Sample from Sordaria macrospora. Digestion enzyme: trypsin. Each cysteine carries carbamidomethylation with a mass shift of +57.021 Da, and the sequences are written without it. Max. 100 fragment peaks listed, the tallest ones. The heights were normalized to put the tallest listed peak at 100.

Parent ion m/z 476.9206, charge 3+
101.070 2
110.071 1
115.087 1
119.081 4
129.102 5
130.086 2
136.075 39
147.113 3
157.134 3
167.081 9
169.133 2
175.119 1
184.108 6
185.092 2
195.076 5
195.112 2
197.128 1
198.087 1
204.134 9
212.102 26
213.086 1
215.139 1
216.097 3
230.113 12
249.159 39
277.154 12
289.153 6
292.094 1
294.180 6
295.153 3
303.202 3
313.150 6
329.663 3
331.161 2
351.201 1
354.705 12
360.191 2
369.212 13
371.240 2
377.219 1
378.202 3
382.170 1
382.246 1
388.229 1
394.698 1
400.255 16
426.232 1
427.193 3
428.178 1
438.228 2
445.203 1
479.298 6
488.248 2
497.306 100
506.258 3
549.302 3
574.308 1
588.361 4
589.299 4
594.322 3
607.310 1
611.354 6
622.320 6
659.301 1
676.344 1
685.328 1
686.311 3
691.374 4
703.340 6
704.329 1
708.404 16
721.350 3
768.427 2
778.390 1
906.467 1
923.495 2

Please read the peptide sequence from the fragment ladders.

The 3+ precursor at m/z 476.9206 corresponds to a neutral mass of 1427.740 Da.

Stepping through the y ions from the C-terminus, beginning from water plus a proton (19.018):
y1 147.113: +128.095 = K
y2 204.134: +57.021 = G
y3 303.202: +99.068 = V
y4 400.255: +97.053 = P
y5 497.306: +97.051 = P
y6 611.354: +114.048 = N
y7 708.404: +97.050 = P
y9 923.495: +215.091 = a gap, perhaps N + T, or Q + S
Remainder from the last y ion to MH+: 505.25 = unidentified residues

Reading the b ions from the N-terminus, with a proton (1.007) as the start:
b2 277.154: +276.147 = a gap, perhaps L/I + Y
b3 378.202: +101.048 = T
b4 506.258: +128.056 = Q
b5 607.310: +101.052 = T
b6 721.350: +114.040 = N

What the steps support is {276.147}TQTNPNPPVGK; they leave the rest open.

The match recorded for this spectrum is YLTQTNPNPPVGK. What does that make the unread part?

276.147 Da is YL, whose residues add up to 276.147.
Peptide mass: 1427.741 Da (calculated).

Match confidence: confident
Explained peaks: 497.306 (y5) | 136.075 (Y immonium) | 249.159 (y5++) | 212.102 (int NP) | 708.404 (y7) | 400.255 (y4) | 277.154 (b2) | 230.113 (int TQ) | 354.705 (y7++) | 204.134 (y2) | 184.108 (int NP-CO) | 611.354 (y6) | 294.180 (int PPV) | 313.150 (int TNP) | 703.340 (b6-H2O) | 129.102 (y1-H2O) | 589.299 (b5-H2O) | 691.374 (y7-NH3) | 378.202 (b3) | 594.322 (y6-NH3) | 427.193 (int TNPN) | 147.113 (y1) | 721.350 (b6) | 216.097 (int TN) | 303.202 (y3) | 506.258 (b4) | 101.070 (Q immonium) | 488.248 (b4-H2O) | 331.161 (int TQT) | 130.086 (y1-NH3) | 360.191 (b3-H2O) | 923.495 (y9) | 169.133 (int PV-CO) | 195.112 (int PP) | 215.139 (int LT) | 704.329 (b6-NH3) | 607.310 (b5) | 198.087 (int TN-H2O) | 906.467 (y9-NH3) | 445.203 (int TQTN) | 351.201 (int PPVG) | 382.246 (y4-H2O) | 197.128 (int PV)